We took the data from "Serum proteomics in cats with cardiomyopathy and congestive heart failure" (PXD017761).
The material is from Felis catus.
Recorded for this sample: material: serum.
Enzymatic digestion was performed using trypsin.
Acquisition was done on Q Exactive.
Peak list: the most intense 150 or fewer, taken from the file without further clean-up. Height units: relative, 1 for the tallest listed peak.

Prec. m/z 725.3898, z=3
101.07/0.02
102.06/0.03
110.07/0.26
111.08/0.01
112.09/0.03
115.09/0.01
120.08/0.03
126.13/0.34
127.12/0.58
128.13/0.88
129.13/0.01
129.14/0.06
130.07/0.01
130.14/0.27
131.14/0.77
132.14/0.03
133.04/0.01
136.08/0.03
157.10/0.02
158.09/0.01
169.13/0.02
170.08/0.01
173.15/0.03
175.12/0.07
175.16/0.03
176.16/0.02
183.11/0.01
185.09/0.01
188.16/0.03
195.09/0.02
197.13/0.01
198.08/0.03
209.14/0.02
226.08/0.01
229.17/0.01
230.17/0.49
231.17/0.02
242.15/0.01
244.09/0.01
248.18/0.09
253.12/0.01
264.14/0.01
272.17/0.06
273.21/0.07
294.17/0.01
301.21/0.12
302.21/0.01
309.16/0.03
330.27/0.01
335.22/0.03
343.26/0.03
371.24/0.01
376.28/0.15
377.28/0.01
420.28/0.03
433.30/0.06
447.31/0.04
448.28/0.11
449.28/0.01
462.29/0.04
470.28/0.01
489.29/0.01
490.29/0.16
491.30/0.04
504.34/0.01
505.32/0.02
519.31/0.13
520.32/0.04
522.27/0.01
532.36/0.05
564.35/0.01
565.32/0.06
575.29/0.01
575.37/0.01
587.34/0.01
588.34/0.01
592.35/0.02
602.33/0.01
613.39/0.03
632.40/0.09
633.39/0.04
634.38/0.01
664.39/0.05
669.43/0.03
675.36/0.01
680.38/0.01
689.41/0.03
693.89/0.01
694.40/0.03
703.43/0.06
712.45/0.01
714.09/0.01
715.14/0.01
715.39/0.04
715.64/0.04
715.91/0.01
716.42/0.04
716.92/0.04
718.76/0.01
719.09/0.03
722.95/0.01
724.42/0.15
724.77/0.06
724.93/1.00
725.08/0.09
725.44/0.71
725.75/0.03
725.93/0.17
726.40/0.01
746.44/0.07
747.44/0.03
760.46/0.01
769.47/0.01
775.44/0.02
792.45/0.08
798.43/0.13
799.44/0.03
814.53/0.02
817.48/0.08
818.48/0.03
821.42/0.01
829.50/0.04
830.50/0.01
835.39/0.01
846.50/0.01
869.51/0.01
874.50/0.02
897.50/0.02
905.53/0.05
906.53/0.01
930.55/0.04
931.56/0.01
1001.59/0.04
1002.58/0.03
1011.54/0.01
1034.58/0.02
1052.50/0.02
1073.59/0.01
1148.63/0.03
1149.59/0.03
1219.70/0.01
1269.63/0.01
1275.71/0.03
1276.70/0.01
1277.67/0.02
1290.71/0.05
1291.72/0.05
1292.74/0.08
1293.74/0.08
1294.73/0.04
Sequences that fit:
* (tmt)-PYPPNVNEEIQVGHVPR (prob. 99%)
Mods: a TMT 6/10/11-plex tag on the N-terminus | Chemical formula: C95[13C]4H153N26[15N]O28 | Mass error: -0.3 ppm | Matched intensity: 47% | Backbone bonds with an ion: 13 of 16 | Source protein: Fibronectin (FN1, A0ABI7ZUC0) | Taxon: Felis catus | Observed mass: 2173.148 Da | Order not fixed by the main ion series: P1-Y2, P4-N5, G13-H14
Annotated peaks:
101.07: immonium Q
102.06: immonium E
110.07: immonium H
111.08: immonium H isotope
112.09: immonium R-NH3
126.13: tag reporter
127.12: tag reporter
128.13: tag reporter
129.13: tag reporter
129.14: tag reporter
130.14: tag reporter
131.14: tag reporter
132.14: tag reporter isotope
136.08: immonium Y
158.09: y1-NH3+
175.12: y1+
230.17: cleaved tag
231.17: cleaved tag isotope
272.17: y2+
309.16: internal PPN
371.24: y3+
462.29: a2+
490.29: b2+
565.32: y5+
587.34: b3+
664.39: y6+
792.45: y7+
798.43: b5+
799.44: b5+ isotope
869.51: a6+
897.50: b6+
905.53: y8+
906.53: y8+ isotope
1011.54: b7+
1034.58: y9+
1269.63: b9+
1277.67: y11+